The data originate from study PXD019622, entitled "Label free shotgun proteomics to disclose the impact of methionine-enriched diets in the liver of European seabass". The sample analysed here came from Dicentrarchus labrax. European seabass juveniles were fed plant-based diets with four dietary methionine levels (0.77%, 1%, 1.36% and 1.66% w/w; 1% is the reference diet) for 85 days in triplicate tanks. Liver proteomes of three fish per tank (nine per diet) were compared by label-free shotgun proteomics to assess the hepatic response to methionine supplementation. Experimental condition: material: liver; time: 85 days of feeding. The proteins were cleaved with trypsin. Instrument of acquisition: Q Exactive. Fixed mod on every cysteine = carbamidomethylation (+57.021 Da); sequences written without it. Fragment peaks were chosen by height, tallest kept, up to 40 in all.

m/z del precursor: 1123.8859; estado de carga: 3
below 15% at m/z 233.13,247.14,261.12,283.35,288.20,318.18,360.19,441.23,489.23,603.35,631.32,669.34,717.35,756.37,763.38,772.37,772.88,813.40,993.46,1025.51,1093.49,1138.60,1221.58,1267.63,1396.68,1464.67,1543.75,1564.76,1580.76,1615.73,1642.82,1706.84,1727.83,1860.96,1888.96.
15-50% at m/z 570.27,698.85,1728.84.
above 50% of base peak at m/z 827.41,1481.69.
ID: RQQQQSAPTLEEFVFVPYVETECLTANGK
Probability correct: 99%
Could also be: none in contention
Modifications: only the fixed ones; Calculated mass: 3368.6347 Da; Mass error: +0.3 ppm; Matched intensity: 91%; Cleavages seen: 16 of 28; Neutral mass: 3368.636 Da; Order taken from the database: R1-Q5, P8-T9, P17-Y18, V19-E20, T21-E22, L24-A26, N27-K29
Peak annotations: 1481.69 y(13); 827.41 b(7); 570.27 int. PTLEE; 698.85 b(12)²⁺; 1728.84 y(15) 13C; 1025.51 b(9); 1464.67 y(13)-NH3; 763.38 y(7); 261.12 int. PY; 1396.68 b(12); 1267.63 b(11); 993.46 y(9); 441.23 int. PTLE; 1727.83 y(15); 233.13 int. PY-CO; 1138.60 b(10); 360.19 int. VPY; 1580.76 y(14); 669.34 b(5); 1888.96 b(16); 813.40 b(14)-NH3²⁺; 1860.96 a(16); 1543.75 b(13); 756.37 b(6); 1221.58 y(11); 318.18 y(3); 1642.82 b(14); 772.88 b(13)²⁺ 13C; 603.35 y(6); 489.23 int. PYVE; 772.37 b(13)²⁺; 247.14 int. FV; 717.35 int. PTLEEF